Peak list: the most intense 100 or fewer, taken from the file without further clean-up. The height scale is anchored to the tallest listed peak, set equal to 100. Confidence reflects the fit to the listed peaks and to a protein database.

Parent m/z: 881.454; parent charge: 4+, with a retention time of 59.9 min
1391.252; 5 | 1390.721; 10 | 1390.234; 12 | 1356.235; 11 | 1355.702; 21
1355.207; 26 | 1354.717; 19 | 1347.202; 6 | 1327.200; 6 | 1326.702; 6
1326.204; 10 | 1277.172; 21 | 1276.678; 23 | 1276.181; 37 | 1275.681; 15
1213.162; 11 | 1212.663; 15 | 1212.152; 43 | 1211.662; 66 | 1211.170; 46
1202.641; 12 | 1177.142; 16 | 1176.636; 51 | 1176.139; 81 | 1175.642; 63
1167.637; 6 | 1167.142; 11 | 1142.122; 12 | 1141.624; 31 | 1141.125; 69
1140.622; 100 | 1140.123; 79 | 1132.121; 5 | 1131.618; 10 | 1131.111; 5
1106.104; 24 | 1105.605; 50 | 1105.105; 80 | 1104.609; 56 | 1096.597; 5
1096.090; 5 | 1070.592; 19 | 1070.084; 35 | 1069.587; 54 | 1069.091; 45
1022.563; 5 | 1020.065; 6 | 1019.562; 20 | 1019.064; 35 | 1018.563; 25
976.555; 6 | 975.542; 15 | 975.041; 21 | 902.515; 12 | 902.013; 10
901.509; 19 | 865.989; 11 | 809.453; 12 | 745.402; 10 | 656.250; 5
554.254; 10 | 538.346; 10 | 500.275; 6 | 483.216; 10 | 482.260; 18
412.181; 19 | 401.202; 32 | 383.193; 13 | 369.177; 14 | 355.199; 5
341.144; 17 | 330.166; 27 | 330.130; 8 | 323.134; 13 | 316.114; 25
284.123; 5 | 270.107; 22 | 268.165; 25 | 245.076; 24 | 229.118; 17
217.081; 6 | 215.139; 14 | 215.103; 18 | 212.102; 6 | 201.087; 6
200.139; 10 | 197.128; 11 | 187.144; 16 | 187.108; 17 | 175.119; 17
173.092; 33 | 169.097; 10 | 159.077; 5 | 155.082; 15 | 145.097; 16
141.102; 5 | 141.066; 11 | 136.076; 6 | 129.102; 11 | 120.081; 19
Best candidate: ATLDVDEAGTEAAAATSFAIKFFSAQTNRHILR, near certain
Calculated mass: 3521.7903 Da; Protein: Kallistatin (SERPINA4, P29622); Precursor neutral mass: 3521.787 Da; Order not fixed by the main ion series: A1-T2, L3-D4, D6-E7, F22-R29, H30-L32
Ions assigned:
immonium F	120.081
internal-GT-H2O	141.066
a2	145.097
b2-H2O	155.082
internal-GT	159.077
b2	173.092
y1	175.119
internal-DV-CO	187.108
internal-TL-CO	187.144
internal-TL-H2O	197.128
internal-EA	201.087
internal-DV	215.103
internal-TL	215.139
internal-DE-CO	217.081
internal-LD	229.118
internal-DE	245.076
b3-H2O	268.165
internal-DEA	316.114
internal-DVD	330.130
internal-TLD	330.166
b4-H2O	383.193
b4	401.202
b5-H2O	482.260
b5	500.275
y4	538.346
y12++	745.402
y13++	809.453
y14++	865.989
y15++	901.509
y15++ M+1	902.013
y15++ M+2	902.515
y16++	975.041
y16++ M+1	975.542
y17++	1018.563
y17++ M+1	1019.064
y17++ M+2	1019.562
y17++ M+3	1020.065
y18++	1069.091
y18++ M+1	1069.587
y18++ M+2	1070.084
y18++ M+3	1070.592
y19-NH3++	1096.090
y19-NH3++ M+1	1096.597
y19++	1104.609
y19++ M+1	1105.105
y19++ M+2	1105.605
y19++ M+3	1106.104
y20-H2O++	1131.111
y20-NH3++	1131.618
y20-NH3++ M+1	1132.121
y20++	1140.123
y20++ M+1	1140.622
y20++ M+2	1141.125
y20++ M+3	1141.624
y21++	1175.642
y21++ M+1	1176.139
y21++ M+2	1176.636
y21++ M+3	1177.142
y22-NH3++	1202.641
y22++	1211.170
y22++ M+1	1211.662
y23++	1275.681
y23++ M+1	1276.181
y23++ M+2	1276.678
y23++ M+3	1277.172
y24++	1326.204
y24++ M+1	1326.702
y24++ M+2	1327.200
y25++	1354.717
y25++ M+1	1355.207
y25++ M+2	1355.702
y26++	1390.234

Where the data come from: The sample was prepared from Homo sapiens. Digestion: trypsin. Ion dissociation was performed by HCD.